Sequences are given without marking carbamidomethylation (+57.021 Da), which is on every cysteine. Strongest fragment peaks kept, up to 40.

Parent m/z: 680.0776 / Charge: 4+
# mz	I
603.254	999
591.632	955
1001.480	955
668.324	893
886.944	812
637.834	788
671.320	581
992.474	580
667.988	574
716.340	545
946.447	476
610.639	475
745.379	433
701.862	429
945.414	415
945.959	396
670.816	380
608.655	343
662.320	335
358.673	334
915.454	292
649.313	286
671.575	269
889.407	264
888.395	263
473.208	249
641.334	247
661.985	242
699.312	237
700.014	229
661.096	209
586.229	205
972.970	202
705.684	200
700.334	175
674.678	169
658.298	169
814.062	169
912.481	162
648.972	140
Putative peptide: VCASNAIGDGPWSQPLVVSSHDHAGR - probable
Chemical formula: C115H177N37O38S
Precursor error: +1.4 ppm
Matched intensity: 64%
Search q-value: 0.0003
Protein: Tyrosine-protein kinase receptor TYRO3 (Tyro3, P55144)
Species: Mus musculus
Fragment annotation:
- b6-NH3, 586.229
- y16^3, 591.632
- b6, 603.254
- y17^3, 610.639
- y12^2, 637.834
- y19^3, 667.988
- y19^3 iso1, 668.324
- b7-NH3, 699.312
- y13^2, 701.862
- y20^3, 705.684
- b7, 716.340
- y14^2, 745.379
- y16^2, 886.944
- b9, 888.395
- y17^2, 915.454
- b10, 945.414
- y18^2, 972.970
- y19-H2O^2, 992.474
- y19^2, 1001.480

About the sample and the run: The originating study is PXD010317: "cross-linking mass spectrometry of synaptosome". Origin (species): Mus musculus. Cross-linking mass spectrometry with the MS-cleavable cross-linker DSSO was used to map protein-protein interactions and complex architecture in synaptosome and microsome fractions from mouse hippocampus and cerebellum. Each preparation was fractionated by strong cation exchange and the later, higher-charged fractions were analysed by LC-MS. Conditions of this sample: run type: fraction series; strain: C57BL/6; material: hippocampus; extract: synaptosome fraction; treatment: DSSO cross-linking; fraction: SCX fraction 17. Proteins were digested with trypsin. Instrument: LTQ Orbitrap Elite (fragmentation by CID).